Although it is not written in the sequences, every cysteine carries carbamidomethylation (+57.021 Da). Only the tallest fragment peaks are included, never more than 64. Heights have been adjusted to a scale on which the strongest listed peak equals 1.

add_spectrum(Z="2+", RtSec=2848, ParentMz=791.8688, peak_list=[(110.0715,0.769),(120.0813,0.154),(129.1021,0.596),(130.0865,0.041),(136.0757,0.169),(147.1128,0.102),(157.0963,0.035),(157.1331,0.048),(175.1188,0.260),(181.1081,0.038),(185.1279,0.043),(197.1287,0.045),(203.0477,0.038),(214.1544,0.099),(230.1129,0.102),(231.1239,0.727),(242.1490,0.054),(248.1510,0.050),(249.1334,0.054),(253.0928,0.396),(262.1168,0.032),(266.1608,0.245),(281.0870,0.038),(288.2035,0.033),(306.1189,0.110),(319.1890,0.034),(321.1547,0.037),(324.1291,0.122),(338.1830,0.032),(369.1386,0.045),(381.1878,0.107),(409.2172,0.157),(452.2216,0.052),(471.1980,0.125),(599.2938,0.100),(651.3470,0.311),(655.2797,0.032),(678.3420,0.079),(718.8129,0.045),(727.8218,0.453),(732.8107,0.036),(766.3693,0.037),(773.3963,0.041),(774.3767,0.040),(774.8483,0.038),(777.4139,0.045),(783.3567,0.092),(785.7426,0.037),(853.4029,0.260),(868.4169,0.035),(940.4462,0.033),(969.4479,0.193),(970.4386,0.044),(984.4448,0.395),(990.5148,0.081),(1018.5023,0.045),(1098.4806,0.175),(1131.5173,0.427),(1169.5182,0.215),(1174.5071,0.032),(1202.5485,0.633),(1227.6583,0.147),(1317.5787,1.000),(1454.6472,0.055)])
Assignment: KHDAFMSDLEAYR
Conf.: very high, 99%
Mods: none | Bonds covered: 11 of 12 | Measured neutral mass: 1581.723 Da | Residues whose order the peaks leave open: L9-E10
What each peak is:
175.1188  y1
338.1830  y2
409.2172  y3
651.3470  y5
766.3693  y6
853.4029  y7
984.4448  y8
1131.5173  y9
1202.5485  y10
1317.5787  y11
1454.6472  y12
727.8218  y12 2+
266.1608  b2
381.1878  b3
452.2216  b4
599.2938  b5
1174.5071  b10
321.1547  y2-NH3
718.8129  y12-H2O 2+
248.1510  b2-H2O
249.1334  b2-NH3
783.3567  prec-NH3 2+
253.0928  int. HD
324.1291  int. HDA
471.1980  int. HDAF
110.0715  imm(H)
120.0813  imm(F)
136.0757  imm(Y)

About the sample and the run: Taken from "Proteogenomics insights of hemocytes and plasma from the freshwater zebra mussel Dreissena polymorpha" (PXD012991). Sample from Dreissena polymorpha. Digested with trypsin. Spectra were acquired on Q Exactive.